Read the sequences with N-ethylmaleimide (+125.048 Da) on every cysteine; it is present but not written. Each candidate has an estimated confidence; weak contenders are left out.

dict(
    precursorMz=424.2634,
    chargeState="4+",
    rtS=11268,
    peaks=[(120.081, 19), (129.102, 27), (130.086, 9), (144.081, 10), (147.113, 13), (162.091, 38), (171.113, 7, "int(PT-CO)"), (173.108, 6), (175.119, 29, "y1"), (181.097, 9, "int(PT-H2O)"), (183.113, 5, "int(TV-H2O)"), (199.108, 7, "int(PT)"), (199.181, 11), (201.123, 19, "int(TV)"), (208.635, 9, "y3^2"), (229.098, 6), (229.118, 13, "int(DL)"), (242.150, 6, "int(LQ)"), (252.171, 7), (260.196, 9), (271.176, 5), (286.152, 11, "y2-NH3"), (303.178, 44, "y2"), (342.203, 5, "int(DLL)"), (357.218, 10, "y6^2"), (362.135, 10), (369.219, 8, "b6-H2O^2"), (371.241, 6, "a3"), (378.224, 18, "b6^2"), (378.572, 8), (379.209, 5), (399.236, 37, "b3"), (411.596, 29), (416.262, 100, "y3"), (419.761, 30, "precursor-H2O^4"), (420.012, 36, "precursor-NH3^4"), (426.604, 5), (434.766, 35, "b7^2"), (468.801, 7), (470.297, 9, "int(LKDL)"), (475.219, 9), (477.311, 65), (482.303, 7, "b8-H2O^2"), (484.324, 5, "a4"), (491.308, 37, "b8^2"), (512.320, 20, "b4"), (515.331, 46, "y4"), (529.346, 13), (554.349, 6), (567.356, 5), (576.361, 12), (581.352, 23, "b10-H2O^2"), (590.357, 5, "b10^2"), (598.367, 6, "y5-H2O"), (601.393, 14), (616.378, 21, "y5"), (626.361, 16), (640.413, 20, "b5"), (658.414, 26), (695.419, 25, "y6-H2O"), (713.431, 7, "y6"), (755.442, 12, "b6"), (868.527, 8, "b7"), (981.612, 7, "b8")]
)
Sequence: RLELKDLLPTVLQR
Match confidence: high
Other possibilities: none in contention
Molecular formula: C76H136N22O21; Calculated monoisotopic mass: 1693.0250 Da; Precursor mass error: -0.3 ppm; Bond coverage: 11 of 13; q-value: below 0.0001; Measured neutral mass: 1693.024 Da; Stretches of unproven order: R1-E3

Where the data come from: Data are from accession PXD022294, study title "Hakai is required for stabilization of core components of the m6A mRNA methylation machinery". The biological material was derived from Drosophila melanogaster. Sample conditions: strain: S2R+; material: cells; genotype: control knockdown (lacZ dsRNA). The peptides result from digestion with trypsin. Run on Q Exactive Plus, fragmented with HCD.